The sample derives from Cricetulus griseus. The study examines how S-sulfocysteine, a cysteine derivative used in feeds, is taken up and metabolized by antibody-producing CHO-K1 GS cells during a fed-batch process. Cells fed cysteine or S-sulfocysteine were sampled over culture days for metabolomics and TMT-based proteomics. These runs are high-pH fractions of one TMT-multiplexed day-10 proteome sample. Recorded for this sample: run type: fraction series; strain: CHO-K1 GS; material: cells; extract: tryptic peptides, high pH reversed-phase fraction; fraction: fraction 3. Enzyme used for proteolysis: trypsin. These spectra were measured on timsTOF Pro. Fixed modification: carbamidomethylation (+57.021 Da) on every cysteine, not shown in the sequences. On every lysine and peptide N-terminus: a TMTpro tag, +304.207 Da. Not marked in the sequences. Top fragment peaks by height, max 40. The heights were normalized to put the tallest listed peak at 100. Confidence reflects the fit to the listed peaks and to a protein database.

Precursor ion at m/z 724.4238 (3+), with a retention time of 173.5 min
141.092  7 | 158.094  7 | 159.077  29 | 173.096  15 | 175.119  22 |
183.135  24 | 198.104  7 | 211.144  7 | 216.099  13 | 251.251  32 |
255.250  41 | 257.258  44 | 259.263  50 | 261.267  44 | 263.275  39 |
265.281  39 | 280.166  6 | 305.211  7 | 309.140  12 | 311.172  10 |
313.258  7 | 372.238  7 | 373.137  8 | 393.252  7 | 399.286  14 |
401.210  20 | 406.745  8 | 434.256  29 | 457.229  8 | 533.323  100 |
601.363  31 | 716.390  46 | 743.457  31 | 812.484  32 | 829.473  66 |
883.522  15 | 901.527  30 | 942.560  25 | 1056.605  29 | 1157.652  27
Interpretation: EVPLSALTNILDAELIR
Estimated confidence: 99%
Chemical formula: C91[13C]7H168N22[15N]2O30
Calculated monoisotopic mass: 2170.2534 Da
Precursor mass error: -1.8 ppm
Explained intensity: 55%
Order not fixed by the main ion series: P3-L4, S5-A6, A13-I16
Peak assignments:
y1 +R: 175.119
y5: 601.363
y6 +D: 716.390
y7 +L: 829.473
y8 +I: 942.560
y9 +N: 1056.605
y10 +T: 1157.652
b1 +E: 434.256
b2 +V: 533.323
b4 +PL: 743.457
b6 +SA: 901.527
y1-NH3: 158.094
b5-H2O: 812.484
b6-H2O: 883.522
internal SA: 159.077
internal PL: 211.144
internal TN: 216.099
cleaved tag: 305.211